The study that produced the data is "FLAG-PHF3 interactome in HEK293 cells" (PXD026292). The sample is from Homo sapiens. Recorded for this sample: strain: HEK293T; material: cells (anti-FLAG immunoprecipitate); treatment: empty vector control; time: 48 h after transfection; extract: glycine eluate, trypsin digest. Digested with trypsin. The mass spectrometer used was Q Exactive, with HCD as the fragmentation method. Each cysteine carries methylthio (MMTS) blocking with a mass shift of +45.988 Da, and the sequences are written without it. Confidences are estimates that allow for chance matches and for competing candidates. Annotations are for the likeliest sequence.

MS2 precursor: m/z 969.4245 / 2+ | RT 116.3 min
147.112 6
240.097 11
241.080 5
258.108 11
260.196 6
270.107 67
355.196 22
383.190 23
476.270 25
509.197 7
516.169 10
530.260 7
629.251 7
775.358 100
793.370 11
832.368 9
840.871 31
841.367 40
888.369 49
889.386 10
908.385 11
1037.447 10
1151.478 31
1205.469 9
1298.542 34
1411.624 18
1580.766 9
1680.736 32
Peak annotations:
  147.112 y1+ +K
  260.196 y2+ +L
  476.270 y4+ +SE
  793.370 y6+ +W[Oxidation]D
  908.385 y7+ +D
  1037.447 y8+ +E
  1151.478 y9+ +N
  1298.542 y10+ +F
  1411.624 y11+ +L
  1680.736 y14+ +PGD
  840.871 y14++
  258.108 b2+ +EQ
  775.358 y6-H2O+
  832.368 y14-NH3++
  240.097 b2-H2O+
  241.080 b2-NH3+
  509.197 b5-H2O+
  270.107 internal-PGD
  383.190 internal-PGDL
  530.260 internal-PGDLF
  841.367 y14++ iso1
Peptide: EQPGDLFNEDW[Oxidation]DSELK - moderate
Precursor neutral mass: 1936.834 Da